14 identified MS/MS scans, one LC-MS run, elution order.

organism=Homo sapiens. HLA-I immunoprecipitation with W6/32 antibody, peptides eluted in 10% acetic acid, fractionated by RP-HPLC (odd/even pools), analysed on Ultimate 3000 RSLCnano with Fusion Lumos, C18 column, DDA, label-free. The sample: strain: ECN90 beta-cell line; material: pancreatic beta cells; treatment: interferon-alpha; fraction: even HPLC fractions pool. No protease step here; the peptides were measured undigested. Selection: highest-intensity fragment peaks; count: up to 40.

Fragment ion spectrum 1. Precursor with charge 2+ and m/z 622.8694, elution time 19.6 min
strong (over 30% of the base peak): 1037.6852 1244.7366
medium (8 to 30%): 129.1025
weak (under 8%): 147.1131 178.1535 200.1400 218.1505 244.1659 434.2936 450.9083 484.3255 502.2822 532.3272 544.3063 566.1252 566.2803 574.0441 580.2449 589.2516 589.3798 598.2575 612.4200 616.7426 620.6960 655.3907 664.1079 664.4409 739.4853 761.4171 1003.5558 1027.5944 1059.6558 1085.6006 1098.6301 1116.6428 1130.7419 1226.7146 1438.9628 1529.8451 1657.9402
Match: KLNKKAASGEAK
Match confidence: fairly high
Intensity explained: 51% | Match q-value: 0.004 | Order not fixed by the main ion series: N3-K4, A6-E10
Peaks accounted for: {"147.1131": "y1 +K", "218.1505": "y2 +A", "761.4171": "y8", "1003.5558": "y10 +NK", "502.2822": "y10^2", "1116.6428": "y11 +L", "484.3255": "b4", "612.4200": "b5 +K", "1027.5944": "b10", "1098.6301": "b11 +A", "129.1025": "y1-H2O", "200.1400": "y2-H2O", "1244.7366": "prec"}

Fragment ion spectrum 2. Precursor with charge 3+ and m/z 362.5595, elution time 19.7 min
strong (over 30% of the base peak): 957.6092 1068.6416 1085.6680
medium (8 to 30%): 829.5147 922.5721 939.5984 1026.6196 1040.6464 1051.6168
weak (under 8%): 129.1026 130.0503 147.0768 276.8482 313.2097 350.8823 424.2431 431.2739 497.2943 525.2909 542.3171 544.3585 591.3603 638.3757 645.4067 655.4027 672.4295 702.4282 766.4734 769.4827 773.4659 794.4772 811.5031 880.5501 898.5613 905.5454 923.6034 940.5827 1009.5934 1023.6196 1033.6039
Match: RRAGTIRKQ
Match confidence: high
Intensity explained: 52% | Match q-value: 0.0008 | From protein: NADH dehydrogenase [ubiquinone] iron-sulfur protein 5 (NDUFS5, O43920) | Location: 74-82 | Order not fixed by the main ion series: none
Peaks accounted for: {"147.0768": "y1 +Q", "431.2739": "y3 +RK", "544.3585": "y4 +I", "645.4067": "y5 +T", "702.4282": "y6 +G", "773.4659": "y7 +A", "313.2097": "b2 +RR", "542.3171": "b5 +AGT", "655.4027": "b6 +I", "811.5031": "b7 +R", "939.5984": "b8 +K", "130.0503": "y1-NH3", "424.2431": "b4-NH3", "525.2909": "b5-NH3", "638.3757": "b6-NH3", "794.4772": "b7-NH3", "922.5721": "b8-NH3", "1085.6680": "prec"}

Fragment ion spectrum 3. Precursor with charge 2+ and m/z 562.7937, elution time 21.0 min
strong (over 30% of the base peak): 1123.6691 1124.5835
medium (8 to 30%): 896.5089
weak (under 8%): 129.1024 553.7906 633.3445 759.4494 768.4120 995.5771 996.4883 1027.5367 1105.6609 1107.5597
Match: KTFDSSRQR
Match confidence: fairly high
Intensity explained: 60% | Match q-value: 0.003 | From protein: Zinc finger C2HC domain-containing protein 1A (ZC2HC1A, Q96GY0) | Location: 47-55 | Order not fixed by the main ion series: T2-D4, S5-R9
Peaks accounted for: {"633.3445": "y5", "996.4883": "y8 +TFD", "553.7906": "prec-H2O^2", "1124.5835": "prec"}

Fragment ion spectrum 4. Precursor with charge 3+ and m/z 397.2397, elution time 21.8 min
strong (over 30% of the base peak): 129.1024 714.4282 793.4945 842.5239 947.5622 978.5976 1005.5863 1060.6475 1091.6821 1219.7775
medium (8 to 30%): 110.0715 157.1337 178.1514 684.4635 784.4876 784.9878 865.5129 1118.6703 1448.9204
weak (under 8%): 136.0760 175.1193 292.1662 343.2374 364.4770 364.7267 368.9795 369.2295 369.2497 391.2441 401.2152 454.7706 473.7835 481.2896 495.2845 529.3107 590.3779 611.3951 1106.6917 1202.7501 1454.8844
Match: ALYKGKKERP
Match confidence: high
Intensity explained: 35% | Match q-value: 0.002 | From protein: Small ribosomal subunit protein uS12 (RPS23, P62266) | Location: 132-141 | Order not fixed by the main ion series: G5-K6, E8-P10
Peaks accounted for: {"401.2152": "y3 +ERP", "529.3107": "y4 +K", "714.4282": "y6 +GK", "842.5239": "y7 +K", "1005.5863": "y8 +Y", "1118.6703": "y9 +L", "157.1337": "a2", "136.0760": "immonium Y"}

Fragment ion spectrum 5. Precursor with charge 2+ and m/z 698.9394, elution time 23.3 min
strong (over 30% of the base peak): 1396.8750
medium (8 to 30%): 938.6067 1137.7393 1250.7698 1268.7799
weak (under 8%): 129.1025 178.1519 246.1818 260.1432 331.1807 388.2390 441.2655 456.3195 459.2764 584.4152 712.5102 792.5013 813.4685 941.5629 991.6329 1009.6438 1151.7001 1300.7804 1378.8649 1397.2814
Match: KMKAPEKKPLVK
Match confidence: high
Intensity explained: 94% | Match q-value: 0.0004 | Order not fixed by the main ion series: P5-E6, P9-L10
Peaks accounted for: {"246.1818": "y2 +VK", "456.3195": "y4 +PL", "584.4152": "y5 +K", "712.5102": "y6 +K", "938.6067": "y8 +PE", "1009.6438": "y9 +A", "1137.7393": "y10 +K", "1268.7799": "y11 +M", "260.1432": "b2 +KM", "388.2390": "b3 +K", "459.2764": "b4 +A", "813.4685": "b7 +PEK", "941.5629": "b8 +K", "1151.7001": "b10 +PL", "1250.7698": "b11 +V", "129.1025": "y1-H2O", "991.6329": "y9-H2O", "441.2655": "b4-H2O", "1396.8750": "prec", "331.1807": "internal MKA"}

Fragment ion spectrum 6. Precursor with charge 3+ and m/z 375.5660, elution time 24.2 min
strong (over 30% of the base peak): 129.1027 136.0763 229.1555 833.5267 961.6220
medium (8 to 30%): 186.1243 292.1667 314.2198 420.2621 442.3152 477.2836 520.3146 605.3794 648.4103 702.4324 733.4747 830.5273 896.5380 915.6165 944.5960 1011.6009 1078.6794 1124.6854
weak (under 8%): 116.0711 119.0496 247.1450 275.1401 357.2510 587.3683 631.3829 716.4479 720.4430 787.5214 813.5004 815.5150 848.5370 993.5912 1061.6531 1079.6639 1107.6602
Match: YKGKKYKPL
Match confidence: high
Intensity explained: 66% | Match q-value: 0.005 | From protein: Large ribosomal subunit protein uL29 (RPL35, P42766) | Location: 73-81 | Order not fixed by the main ion series: G3-K4
Peaks accounted for: {"229.1555": "y2 +PL", "357.2510": "y3 +K", "520.3146": "y4 +Y", "648.4103": "y5 +K", "833.5267": "y7 +GK", "961.6220": "y8 +K", "292.1667": "b2 +YK", "477.2836": "b4 +GK", "605.3794": "b5 +K", "896.5380": "b7 +YK", "993.5912": "b8 +P", "631.3829": "y5-NH3", "944.5960": "y8-NH3", "275.1401": "b2-NH3", "587.3683": "b5-H2O", "1124.6854": "prec", "186.1243": "internal KG", "314.2198": "internal KGK", "420.2621": "internal KKY", "442.3152": "internal KGKK", "136.0763": "immonium Y"}

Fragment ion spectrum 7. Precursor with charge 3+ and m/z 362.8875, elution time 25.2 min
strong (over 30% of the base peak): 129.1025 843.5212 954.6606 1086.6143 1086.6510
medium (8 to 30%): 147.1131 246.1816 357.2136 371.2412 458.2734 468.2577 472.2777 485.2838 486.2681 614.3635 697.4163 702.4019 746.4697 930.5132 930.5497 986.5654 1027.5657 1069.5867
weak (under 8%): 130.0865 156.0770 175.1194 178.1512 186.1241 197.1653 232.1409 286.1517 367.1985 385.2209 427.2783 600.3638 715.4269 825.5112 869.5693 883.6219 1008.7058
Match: RLTNSALRR
Match confidence: fairly high
Intensity explained: 26% | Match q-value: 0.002 | From protein: Retrotransposon Gag-like protein 6 (RTL6, Q6ICC9) | Location: 33-41 | Order not fixed by the main ion series: L2-T3, S5-R8
Peaks accounted for: {"175.1194": "y1 +R", "930.5497": "y8", "371.2412": "b3 +RLT", "186.1241": "b3^2", "485.2838": "b4 +N", "427.2783": "y3-NH3", "468.2577": "b4-NH3", "357.2136": "prec-NH3^3", "1086.6510": "prec"}

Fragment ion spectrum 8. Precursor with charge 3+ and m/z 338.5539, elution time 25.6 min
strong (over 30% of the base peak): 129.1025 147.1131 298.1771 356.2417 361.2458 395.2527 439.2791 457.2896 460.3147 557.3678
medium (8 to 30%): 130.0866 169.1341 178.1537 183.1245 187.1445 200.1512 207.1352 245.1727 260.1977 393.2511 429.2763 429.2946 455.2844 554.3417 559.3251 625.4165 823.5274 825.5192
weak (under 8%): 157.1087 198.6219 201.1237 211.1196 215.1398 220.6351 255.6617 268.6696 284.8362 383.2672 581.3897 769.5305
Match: RAKTPVTLK
Match confidence: high
Intensity explained: 70% | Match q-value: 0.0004 | From protein: Lamina-associated polypeptide 2, isoforms beta/gamma (TMPO, P42167) | Location: 205-213 | Order not fixed by the main ion series: A2-K3
Peaks accounted for: {"147.1131": "y1 +K", "260.1977": "y2 +L", "361.2458": "y3 +T", "460.3147": "y4 +V", "557.3678": "y5 +P", "429.2763": "y8^2 +AKT", "356.2417": "b3 +RAK", "457.2896": "b4 +T", "554.3417": "b5 +P", "129.1025": "y1-H2O", "130.0866": "y1-NH3", "211.1196": "b2-NH3", "439.2791": "b4-H2O", "220.6351": "b4-NH3^2", "268.6696": "b5-H2O^2", "200.1512": "a2", "429.2946": "a4", "187.1445": "internal TL-CO", "201.1237": "internal VT", "215.1398": "internal TL", "298.1771": "internal TPV"}

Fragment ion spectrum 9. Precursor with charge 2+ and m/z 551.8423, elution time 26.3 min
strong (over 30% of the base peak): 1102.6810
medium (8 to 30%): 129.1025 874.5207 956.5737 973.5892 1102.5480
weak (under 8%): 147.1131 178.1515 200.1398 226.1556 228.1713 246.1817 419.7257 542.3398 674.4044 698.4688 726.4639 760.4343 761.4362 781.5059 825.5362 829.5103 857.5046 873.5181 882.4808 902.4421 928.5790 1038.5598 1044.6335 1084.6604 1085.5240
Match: AVRKSAIMVK
Match confidence: fairly high
Intensity explained: 64% | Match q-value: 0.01 | From protein: Peroxisomal acyl-coenzyme A oxidase 1 (ACOX1, Q15067) | Location: 63-72 | Order not fixed by the main ion series: A1-S5, A6-I7
Peaks accounted for: {"147.1131": "y1 +K", "246.1817": "y2 +V", "542.3398": "b5", "726.4639": "b7 +AI", "857.5046": "b8 +M", "956.5737": "b9 +V", "129.1025": "y1-H2O", "228.1713": "y2-H2O", "698.4688": "a7", "829.5103": "a8", "928.5790": "a9", "1102.6810": "prec"}

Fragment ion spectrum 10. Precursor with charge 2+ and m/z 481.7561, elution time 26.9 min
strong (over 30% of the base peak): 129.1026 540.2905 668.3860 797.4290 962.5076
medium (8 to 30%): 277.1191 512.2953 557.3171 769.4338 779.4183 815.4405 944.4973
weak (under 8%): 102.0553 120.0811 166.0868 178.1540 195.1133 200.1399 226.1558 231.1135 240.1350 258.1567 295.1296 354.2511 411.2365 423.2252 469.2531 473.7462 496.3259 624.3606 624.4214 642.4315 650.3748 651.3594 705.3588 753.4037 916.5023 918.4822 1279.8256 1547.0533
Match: RTPGGAKEF
Match confidence: high
Intensity explained: 76% | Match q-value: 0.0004 | From protein: Aspartate--tRNA ligase, mitochondrial (DARS2, Q6PI48) | Location: 218-226 | Order not fixed by the main ion series: R1-T2, P3-G5
Peaks accounted for: {"166.0868": "y1 +F", "295.1296": "y2 +E", "423.2252": "y3 +K", "705.3588": "y7", "258.1567": "b2 +RT", "469.2531": "b5 +PGG", "540.2905": "b6 +A", "668.3860": "b7 +K", "797.4290": "b8 +E", "277.1191": "y2-H2O", "650.3748": "b7-H2O", "651.3594": "b7-NH3", "779.4183": "b8-H2O", "512.2953": "a6", "769.4338": "a8", "962.5076": "prec", "200.1399": "internal AK", "411.2365": "internal PGGAK", "102.0553": "immonium E", "120.0811": "immonium F"}

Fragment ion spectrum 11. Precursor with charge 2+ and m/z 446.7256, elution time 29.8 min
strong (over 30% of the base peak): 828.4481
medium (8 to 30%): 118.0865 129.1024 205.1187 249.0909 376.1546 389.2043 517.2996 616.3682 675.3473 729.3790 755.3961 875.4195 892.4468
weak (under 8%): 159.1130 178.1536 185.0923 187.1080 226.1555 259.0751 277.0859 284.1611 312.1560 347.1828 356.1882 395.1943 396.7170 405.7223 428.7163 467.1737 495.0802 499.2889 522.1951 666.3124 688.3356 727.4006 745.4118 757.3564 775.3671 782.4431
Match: M[+15.9949]EVKPSSV
Match confidence: high
Intensity explained: 36% | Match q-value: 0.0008 | From protein: Protein BTG3 (BTG3, Q14201) | Location: 157-164 | Order not fixed by the main ion series: P5-S6
Peaks accounted for: {"118.0865": "y1 +V", "205.1187": "y2 +S", "389.2043": "y4 +PS", "517.2996": "y5 +K", "616.3682": "y6 +V", "745.4118": "y7 +E", "277.0859": "b2 +M[+15.9949]E", "376.1546": "b3 +V", "688.3356": "b6 +KPS", "775.3671": "b7 +S", "187.1080": "y2-H2O", "499.2889": "y5-H2O", "727.4006": "y7-H2O", "259.0751": "b2-H2O", "312.1560": "b3-CH4SO", "757.3564": "b7-H2O", "249.0909": "a2", "892.4468": "prec"}

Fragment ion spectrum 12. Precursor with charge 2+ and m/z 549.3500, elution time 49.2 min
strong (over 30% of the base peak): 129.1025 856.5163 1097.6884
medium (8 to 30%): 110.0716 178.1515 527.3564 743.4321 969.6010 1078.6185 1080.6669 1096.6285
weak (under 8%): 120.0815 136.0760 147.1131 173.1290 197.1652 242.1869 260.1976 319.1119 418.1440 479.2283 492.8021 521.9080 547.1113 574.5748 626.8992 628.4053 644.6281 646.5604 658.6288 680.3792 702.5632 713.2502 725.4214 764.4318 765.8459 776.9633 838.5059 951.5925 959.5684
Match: KIIDTPGLLK
Match confidence: high
Intensity explained: 41% | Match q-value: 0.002 | From protein: Pleckstrin homology domain-containing family G member 3 (PLEKHG3, A1L390) | Location: 122-131 | Order not fixed by the main ion series: P6-G7
Peaks accounted for: {"147.1131": "y1 +K", "260.1976": "y2 +L", "527.3564": "y5 +PGL", "628.4053": "y6 +T", "743.4321": "y7 +D", "856.5163": "y8 +I", "969.6010": "y9 +I", "242.1869": "b2 +KI", "725.4214": "b7", "838.5059": "b8 +L", "951.5925": "b9 +L", "129.1025": "y1-H2O"}

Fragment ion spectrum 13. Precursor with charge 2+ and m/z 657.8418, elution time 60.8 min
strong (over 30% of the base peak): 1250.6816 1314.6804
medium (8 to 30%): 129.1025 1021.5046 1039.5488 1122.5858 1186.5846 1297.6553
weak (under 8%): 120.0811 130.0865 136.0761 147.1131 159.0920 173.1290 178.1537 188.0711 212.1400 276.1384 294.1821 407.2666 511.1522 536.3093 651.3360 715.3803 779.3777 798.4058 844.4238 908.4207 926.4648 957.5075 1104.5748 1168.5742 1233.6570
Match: KM[+15.9949]LQFDELFK
Match confidence: high
Intensity explained: 75% | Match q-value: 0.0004 | From protein: Alpha-N-acetylgalactosaminide alpha-2,6-sialyltransferase 5 (ST6GALNAC5, Q9BVH7) | Location: 208-217 | Order not fixed by the main ion series: none
Peaks accounted for: {"147.1131": "y1 +K", "294.1821": "y2 +F", "407.2666": "y3 +L", "536.3093": "y4 +E", "651.3360": "y5 +D", "798.4058": "y6 +F", "926.4648": "y7 +Q", "1039.5488": "y8 +L", "1186.5846": "y9 +M[+15.9949]", "276.1384": "b2 +KM[+15.9949]", "779.3777": "b6", "908.4207": "b7 +E", "1021.5046": "b8 +L", "1168.5742": "b9 +F", "129.1025": "y1-H2O", "130.0865": "y1-NH3", "1122.5858": "y9-CH4SO", "212.1400": "b2-CH4SO", "715.3803": "b6-CH4SO", "844.4238": "b7-CH4SO", "957.5075": "b8-CH4SO", "1104.5748": "b9-CH4SO", "1314.6804": "prec", "120.0811": "immonium F"}

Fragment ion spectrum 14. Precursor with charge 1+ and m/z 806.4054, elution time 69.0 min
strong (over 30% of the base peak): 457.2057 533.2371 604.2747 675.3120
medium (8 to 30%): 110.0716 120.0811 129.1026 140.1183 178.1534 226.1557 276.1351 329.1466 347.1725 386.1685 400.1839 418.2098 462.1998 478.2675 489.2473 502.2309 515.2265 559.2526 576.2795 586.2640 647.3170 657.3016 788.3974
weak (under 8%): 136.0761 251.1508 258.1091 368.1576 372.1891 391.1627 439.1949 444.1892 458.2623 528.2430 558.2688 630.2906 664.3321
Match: AAADAGFAL
Match confidence: high
Intensity explained: 63% | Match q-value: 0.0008 | From protein: RNA-binding protein 5 (RBM5, P52756) | Location: 577-585 | Order not fixed by the main ion series: A3-D4
Peaks accounted for: {"478.2675": "y5", "664.3321": "y7 +AD", "329.1466": "b4", "400.1839": "b5 +A", "457.2057": "b6 +G", "604.2747": "b7 +F", "675.3120": "b8 +A", "439.1949": "b6-H2O", "586.2640": "b7-H2O", "657.3016": "b8-H2O", "372.1891": "a5", "576.2795": "a7", "647.3170": "a8", "788.3974": "prec-H2O", "258.1091": "internal AAD", "276.1351": "internal AGF", "347.1725": "internal AGFA", "391.1627": "internal DAGF", "120.0811": "immonium F"}